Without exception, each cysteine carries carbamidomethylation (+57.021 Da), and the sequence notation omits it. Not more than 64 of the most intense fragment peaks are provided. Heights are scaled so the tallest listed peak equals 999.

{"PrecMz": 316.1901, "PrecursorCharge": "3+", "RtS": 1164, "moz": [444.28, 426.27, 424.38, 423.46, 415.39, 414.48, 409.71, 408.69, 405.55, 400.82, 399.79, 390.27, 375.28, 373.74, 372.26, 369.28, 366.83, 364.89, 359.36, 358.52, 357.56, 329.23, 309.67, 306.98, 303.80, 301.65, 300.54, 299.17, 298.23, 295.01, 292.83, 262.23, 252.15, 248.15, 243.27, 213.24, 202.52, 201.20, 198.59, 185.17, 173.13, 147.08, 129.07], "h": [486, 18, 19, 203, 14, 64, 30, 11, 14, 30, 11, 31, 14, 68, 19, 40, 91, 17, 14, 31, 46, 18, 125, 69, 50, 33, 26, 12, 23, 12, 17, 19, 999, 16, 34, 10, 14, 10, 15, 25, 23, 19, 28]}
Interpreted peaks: y4^2 at 252.15; b4 at 444.28; y5^2 at 309.67; y6^2 at 373.74; y3 at 390.27; b7^2 at 400.82; a2 at 173.13
Ranked matches:
- SIKDLKDK [99%]
Modifications: none; Calculated monoisotopic mass: 945.5495 Da; Precursor mass error: -1.1 ppm; Explained intensity: 61%; Cleavages seen: 5 of 7; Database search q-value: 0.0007; Organism: Staphylococcus aureus; Measured neutral mass: 945.548 Da; Stretches of unproven order: S1-I2, K6-D7

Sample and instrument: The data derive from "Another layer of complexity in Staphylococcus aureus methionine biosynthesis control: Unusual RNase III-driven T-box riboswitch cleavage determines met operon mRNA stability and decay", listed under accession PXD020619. In terms of species, the sample is from Staphylococcus aureus subsp. aureus str. Newman. Peptides were generated by digestion with trypsin. Precursors were fragmented using CID. The fragment scans are low resolution (about ±0.5 m/z).